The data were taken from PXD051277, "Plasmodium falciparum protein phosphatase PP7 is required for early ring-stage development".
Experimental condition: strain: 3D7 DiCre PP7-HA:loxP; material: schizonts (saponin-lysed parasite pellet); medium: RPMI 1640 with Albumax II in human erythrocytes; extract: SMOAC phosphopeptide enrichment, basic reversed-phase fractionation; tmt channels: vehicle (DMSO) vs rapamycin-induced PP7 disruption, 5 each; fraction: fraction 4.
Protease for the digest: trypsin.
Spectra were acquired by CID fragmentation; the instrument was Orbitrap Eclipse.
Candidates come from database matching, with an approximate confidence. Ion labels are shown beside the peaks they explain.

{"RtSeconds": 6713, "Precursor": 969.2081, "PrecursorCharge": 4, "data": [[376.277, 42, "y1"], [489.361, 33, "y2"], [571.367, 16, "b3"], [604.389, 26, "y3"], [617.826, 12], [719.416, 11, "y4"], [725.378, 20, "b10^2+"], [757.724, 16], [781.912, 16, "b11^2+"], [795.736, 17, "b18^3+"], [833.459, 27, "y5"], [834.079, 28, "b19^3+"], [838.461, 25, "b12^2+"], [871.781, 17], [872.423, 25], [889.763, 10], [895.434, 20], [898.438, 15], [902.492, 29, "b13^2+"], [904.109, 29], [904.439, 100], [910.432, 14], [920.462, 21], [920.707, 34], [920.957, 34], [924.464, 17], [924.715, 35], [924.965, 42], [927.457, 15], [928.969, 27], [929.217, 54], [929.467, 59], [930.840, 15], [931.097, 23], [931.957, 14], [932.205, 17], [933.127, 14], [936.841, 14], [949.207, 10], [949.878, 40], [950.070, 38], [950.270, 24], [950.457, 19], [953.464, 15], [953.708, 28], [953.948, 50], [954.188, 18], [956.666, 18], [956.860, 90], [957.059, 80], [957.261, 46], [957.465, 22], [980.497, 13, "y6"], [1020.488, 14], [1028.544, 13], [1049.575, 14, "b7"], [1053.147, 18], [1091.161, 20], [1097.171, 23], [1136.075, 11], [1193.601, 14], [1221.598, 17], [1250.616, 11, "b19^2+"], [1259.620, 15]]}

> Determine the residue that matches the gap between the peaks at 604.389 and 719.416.
The two peaks differ by 115.027; this matches aspartate (D), residue mass 115.027.

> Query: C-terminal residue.
K = lysine.

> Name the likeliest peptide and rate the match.
[TMT6plex]-LIDSVYEERDIIQHNTNDDNS[Phospho]LM[Oxidation]NDDIK[TMT6plex]
ID confidence: 95%